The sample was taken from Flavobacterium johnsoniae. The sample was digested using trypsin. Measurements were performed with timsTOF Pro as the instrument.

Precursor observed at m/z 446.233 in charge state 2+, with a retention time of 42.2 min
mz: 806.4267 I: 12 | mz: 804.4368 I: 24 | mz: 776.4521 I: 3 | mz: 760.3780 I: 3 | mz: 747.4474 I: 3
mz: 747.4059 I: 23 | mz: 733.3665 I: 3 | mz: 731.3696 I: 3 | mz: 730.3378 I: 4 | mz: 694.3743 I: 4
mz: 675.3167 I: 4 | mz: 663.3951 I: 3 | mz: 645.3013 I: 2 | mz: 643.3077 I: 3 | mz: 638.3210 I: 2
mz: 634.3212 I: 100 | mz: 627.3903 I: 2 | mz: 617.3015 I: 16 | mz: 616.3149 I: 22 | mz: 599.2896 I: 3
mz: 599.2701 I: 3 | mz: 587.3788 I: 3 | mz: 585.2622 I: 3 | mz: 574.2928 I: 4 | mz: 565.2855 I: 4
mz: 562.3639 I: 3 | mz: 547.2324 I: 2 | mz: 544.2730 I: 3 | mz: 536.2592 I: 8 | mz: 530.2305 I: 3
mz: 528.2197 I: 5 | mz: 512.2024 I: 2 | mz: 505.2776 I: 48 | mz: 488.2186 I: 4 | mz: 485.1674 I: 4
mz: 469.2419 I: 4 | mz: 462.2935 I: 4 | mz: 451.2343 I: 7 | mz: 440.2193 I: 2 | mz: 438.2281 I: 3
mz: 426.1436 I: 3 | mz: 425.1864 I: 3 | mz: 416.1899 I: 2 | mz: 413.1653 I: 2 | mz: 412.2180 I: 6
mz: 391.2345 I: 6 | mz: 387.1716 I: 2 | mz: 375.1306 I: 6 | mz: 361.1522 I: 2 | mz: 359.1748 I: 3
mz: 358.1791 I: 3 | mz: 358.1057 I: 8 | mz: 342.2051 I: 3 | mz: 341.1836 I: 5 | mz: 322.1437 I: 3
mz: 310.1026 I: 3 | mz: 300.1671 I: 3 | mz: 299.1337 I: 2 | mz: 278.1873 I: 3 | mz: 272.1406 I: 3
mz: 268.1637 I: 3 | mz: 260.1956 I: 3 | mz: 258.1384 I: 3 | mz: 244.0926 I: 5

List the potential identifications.
SGIENMLK - very high, 99%

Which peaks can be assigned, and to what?
EN internal 244.0926; y2 260.1956; NML internal 359.1748; ENM internal 375.1306; y3 391.2345; IENM internal 488.2186; y4 505.2776; y5-H2O 616.3149; y5-NH3 617.3015; y5 634.3212; y6 747.4059

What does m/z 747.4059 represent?
m/z 747.4059 = y6; the last 6 residues (IENMLK), charge 1+.

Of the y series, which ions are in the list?
y2, y3, y4, y5 and y6.

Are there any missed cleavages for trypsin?
No missed sites.

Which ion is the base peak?
What appears at m/z 634.3212 is y5, namely the last 5 residues (ENMLK), charge 1+.